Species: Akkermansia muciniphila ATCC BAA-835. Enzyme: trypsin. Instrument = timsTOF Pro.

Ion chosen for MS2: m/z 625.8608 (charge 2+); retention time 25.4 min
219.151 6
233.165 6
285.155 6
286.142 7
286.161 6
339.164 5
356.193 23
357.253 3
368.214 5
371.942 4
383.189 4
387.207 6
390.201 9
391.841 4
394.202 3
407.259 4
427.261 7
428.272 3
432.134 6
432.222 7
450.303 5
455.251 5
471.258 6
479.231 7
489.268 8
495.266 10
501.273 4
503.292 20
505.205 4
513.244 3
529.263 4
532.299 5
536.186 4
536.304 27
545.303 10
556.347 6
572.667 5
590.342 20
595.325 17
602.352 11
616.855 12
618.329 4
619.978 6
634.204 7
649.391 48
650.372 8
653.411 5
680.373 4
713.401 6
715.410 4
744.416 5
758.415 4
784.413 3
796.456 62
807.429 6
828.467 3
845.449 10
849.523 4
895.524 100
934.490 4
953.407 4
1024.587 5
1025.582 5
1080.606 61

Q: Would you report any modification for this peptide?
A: No modification to report.

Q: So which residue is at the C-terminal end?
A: That is lysine (K).

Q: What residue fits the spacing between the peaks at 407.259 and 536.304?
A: The step is 129.045; glutamate (E) has residue mass 129.043 and matches it.

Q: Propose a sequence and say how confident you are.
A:
1. AVGQVFIELFK, 0.99

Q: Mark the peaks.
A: 285.155 int VGQ | 339.164 b4-NH3 | 356.193 b4 | 390.201 int FIE | 407.259 y3 | 427.261 a5 | 432.222 int GQVF | 455.251 b5 | 489.268 int VFIE | 503.292 y8-H2O++ | 532.299 y9-NH3++ | 536.304 y4 | 590.342 y10++ | 616.855 p-H2O++ | 649.391 y5 | 715.410 b7 | 796.456 y6 | 895.524 y7 | 1080.606 y9

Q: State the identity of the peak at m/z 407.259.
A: m/z 407.259 is due to y3, that is, the last 3 residues (LFK), charge 1+.